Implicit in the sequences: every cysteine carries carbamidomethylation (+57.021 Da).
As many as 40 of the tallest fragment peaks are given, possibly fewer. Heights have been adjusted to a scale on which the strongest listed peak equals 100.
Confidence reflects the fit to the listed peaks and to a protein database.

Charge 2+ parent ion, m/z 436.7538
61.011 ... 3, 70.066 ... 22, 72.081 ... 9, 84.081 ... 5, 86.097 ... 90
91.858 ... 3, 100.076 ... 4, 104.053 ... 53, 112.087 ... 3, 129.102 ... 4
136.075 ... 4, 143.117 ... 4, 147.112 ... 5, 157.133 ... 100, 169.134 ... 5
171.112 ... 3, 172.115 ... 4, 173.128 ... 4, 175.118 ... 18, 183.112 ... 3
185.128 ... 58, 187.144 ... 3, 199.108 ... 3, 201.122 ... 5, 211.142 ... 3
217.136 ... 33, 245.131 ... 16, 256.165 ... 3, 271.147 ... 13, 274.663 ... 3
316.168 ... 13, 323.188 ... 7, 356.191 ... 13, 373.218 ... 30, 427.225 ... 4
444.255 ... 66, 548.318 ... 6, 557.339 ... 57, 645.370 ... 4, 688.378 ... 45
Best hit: ALMLAPTR - 99%
Modifications: none
Matched intensity: 86%
Bond coverage: 5 of 7
Protein's organism: Saccharomyces cerevisiae
Specificity: one end was not made by the enzyme
Residues the ladder does not order: A1-L2, P6-T7
Matched peaks: 70.066 -> immonium P | 86.097 -> immonium L/I | 104.053 -> immonium M | 112.087 -> immonium R-NH3 | 157.133 -> a(2) | 171.112 -> PT-CO internal | 175.118 -> y(1) | 185.128 -> b(2) | 199.108 -> PT internal | 217.136 -> LM-CO internal | 245.131 -> LM internal | 316.168 -> b(3) | 356.191 -> y(3)-NH3 | 373.218 -> y(3) | 427.225 -> y(4)-NH3 | 444.255 -> y(4) | 557.339 -> y(5) | 688.378 -> y(6)

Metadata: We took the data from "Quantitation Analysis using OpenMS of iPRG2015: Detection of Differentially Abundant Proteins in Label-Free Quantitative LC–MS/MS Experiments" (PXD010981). This sample is of Saccharomyces cerevisiae origin. Benchmark study testing how statistical analysis affects the detection of differentially abundant proteins in label-free LC-MS/MS. Four samples with a constant yeast tryptic digest background were spiked with six proteins at different known amounts, and each sample was analysed in three acquisitions. This project holds the OpenMS analysis exported to mzTab. Conditions of this sample: strain: S288c (ATCC 204508); material: tryptic digest of whole cells with spiked-in protein digests; spike-in mixture: sample 1. The protease used was trypsin. Fragmentation was carried out by HCD, with Q Exactive as the instrument.